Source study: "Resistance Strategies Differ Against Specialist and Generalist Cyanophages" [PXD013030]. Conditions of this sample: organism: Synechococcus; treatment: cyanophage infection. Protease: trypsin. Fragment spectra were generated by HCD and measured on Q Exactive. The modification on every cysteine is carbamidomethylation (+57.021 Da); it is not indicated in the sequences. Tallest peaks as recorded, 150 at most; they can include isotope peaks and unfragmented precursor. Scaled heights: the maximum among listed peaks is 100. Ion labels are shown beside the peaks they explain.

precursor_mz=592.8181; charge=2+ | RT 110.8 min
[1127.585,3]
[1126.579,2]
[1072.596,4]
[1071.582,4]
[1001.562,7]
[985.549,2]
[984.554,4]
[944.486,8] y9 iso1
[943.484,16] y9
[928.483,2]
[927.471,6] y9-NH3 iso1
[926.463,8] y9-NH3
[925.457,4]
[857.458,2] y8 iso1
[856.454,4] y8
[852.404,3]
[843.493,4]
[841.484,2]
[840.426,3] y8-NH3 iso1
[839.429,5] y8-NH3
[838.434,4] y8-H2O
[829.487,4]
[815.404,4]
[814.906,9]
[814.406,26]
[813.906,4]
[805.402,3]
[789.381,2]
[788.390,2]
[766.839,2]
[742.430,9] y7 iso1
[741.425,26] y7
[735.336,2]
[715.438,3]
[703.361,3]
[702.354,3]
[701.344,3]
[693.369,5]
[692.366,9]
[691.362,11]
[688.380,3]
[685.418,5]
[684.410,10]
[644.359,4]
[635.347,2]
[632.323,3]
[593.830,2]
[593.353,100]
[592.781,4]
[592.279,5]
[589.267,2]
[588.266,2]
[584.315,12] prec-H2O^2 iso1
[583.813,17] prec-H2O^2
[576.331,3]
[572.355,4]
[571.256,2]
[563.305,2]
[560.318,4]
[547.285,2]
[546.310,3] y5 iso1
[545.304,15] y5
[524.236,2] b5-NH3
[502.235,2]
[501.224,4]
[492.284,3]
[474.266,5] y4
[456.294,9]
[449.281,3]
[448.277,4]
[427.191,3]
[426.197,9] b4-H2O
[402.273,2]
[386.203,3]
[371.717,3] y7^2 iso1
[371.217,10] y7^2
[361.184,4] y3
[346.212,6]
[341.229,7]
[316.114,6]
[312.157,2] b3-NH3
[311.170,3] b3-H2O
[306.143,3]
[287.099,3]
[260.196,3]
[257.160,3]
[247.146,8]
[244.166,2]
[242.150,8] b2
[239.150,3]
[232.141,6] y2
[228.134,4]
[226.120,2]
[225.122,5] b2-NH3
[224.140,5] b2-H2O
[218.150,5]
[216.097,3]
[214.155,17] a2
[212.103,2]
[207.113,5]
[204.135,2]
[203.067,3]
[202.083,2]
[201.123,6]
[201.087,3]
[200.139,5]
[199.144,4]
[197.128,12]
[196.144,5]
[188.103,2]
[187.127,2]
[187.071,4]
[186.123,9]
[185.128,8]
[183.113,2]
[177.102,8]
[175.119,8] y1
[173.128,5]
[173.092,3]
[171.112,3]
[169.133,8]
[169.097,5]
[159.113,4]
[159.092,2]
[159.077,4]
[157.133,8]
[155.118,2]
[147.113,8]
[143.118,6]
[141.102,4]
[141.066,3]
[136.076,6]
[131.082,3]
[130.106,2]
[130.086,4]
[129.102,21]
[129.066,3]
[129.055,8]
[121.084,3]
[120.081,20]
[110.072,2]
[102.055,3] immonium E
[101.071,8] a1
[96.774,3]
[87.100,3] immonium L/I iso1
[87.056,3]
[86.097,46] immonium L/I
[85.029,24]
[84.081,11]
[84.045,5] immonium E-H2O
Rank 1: QLSDPVALEGR
Confidence in the match: 99%
Calculated monoisotopic mass: 1183.6197 Da; Error: +1.6 ppm; Backbone bonds with an ion: 8 of 10; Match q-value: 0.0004; Neutral mass: 1183.622 Da; Order not shown by the fragments: Q1-L2, P5-V6